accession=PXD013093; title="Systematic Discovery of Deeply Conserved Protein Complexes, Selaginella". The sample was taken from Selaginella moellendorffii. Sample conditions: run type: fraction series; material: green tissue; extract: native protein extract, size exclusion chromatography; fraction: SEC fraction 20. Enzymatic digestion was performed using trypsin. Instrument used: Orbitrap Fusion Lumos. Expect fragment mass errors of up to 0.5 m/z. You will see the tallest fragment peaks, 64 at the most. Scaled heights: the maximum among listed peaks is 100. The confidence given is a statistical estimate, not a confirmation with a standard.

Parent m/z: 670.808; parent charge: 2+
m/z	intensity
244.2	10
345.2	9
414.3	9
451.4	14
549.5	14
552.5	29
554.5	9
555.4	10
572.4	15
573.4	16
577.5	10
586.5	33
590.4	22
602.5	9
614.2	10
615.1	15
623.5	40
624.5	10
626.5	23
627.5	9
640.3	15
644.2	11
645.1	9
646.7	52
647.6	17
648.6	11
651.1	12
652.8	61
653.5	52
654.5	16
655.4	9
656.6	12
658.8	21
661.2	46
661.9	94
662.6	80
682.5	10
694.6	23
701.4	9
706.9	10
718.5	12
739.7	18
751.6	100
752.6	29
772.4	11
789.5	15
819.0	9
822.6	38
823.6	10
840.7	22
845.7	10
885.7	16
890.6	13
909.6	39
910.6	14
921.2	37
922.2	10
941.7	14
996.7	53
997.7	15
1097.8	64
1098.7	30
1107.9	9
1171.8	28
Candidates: {"NETSSAGAATFER": 0.99}
Modified residues: none
Theoretical neutral mass: 1339.6004 Da
Observed mass: 1339.601 Da
Stretches of unproven order: F11-R13
Fragment annotation:
451.4	y3
552.5	y4
623.5	y5
694.6	y6
751.6	y7
822.6	y8
909.6	y9
996.7	y10
1097.8	y11
549.5	y11^2
614.2	y12^2
244.2	b2
345.2	b3
590.4	b6
718.5	b8
789.5	b9
890.6	b10
414.3	b4-18
572.4	b6-18
573.4	b6-17
701.4	b8-17
661.9	precursor-18^2
624.5	y5+i
752.6	y7+i
823.6	y8+i
910.6	y9+i
997.7	y10+i
1098.7	y11+i